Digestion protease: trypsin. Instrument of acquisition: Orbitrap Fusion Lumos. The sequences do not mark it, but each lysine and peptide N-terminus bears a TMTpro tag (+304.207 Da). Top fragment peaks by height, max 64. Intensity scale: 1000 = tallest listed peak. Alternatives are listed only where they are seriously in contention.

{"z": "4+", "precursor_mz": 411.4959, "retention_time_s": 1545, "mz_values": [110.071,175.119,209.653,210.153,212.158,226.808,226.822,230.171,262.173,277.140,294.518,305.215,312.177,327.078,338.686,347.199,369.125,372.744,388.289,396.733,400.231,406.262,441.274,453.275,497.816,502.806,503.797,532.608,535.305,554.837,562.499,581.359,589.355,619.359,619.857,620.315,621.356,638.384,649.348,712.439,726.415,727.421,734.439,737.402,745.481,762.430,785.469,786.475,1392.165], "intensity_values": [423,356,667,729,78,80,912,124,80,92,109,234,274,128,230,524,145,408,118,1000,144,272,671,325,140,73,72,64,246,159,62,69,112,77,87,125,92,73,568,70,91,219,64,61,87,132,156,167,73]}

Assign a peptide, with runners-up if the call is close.
1) TENIHKHR - 0.99

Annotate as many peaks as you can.
ion	m/z
Imm-H	110.07
y1+	175.12
y4+++	294.52
cleaved tag	305.22
y2+	312.18
y3++	372.74
b1+	406.26
y4++	441.27
y5++	497.82
b2+	535.31
y6++	554.84
y7++	619.36
y7++ M+1	619.86
a3+	621.36
b3+	649.35
b7-NH3++	726.42
a4+	734.44
b4+	762.43

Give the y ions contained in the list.
y1, y2, y3, y4, y5, y6 and y7.